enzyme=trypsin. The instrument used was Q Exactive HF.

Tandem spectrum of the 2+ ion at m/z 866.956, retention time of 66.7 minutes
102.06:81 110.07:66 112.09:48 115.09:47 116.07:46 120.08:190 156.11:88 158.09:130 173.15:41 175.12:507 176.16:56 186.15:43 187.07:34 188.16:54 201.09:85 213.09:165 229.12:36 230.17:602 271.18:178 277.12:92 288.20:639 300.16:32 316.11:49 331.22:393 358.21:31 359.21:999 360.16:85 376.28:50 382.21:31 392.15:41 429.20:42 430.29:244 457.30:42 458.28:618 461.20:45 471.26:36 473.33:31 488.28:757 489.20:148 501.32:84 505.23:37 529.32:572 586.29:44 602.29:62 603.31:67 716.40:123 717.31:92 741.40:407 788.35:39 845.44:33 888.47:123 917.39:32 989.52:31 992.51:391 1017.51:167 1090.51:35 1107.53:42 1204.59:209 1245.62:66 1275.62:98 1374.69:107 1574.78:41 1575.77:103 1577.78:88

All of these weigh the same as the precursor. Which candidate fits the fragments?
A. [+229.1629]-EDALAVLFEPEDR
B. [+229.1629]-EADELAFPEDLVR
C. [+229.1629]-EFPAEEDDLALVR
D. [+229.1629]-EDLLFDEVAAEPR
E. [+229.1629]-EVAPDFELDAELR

Answer: E

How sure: very strong
Assignments: 102.06 = immonium E, 112.09 = immonium R-NH3, 120.08 = immonium F, 158.09 = y1-NH3, 175.12 = y1, 187.07 = int(DA), 201.09 = int(AE), 213.09 = int(PD), 229.12 = int(LD), 230.17 = tag ion, 271.18 = y2-NH3, 277.12 = int(FE), 288.20 = y2, 300.16 = int(LDA), 316.11 = int(DAE), 331.22 = a1, 359.21 = b1, 360.16 = int(PDF), 392.15 = int(DFE), 429.20 = int(ELDA), 430.29 = a2, 458.28 = b2, 471.26 = y4-NH3, 488.28 = y4, 489.20 = int(PDFE), 501.32 = a3, 505.23 = int(DFEL), 529.32 = b3, 586.29 = y5-NH3, 602.29 = int(PDFEL), 603.31 = y5, 716.40 = y6, 717.31 = int(PDFELD), 741.40 = b5, 845.44 = y7, 888.47 = b6, 989.52 = a7, 992.51 = y8, 1017.51 = b7, 1090.51 = y9-NH3, 1107.53 = y9, 1204.59 = y10, 1245.62 = b9, 1275.62 = y11, 1374.69 = y12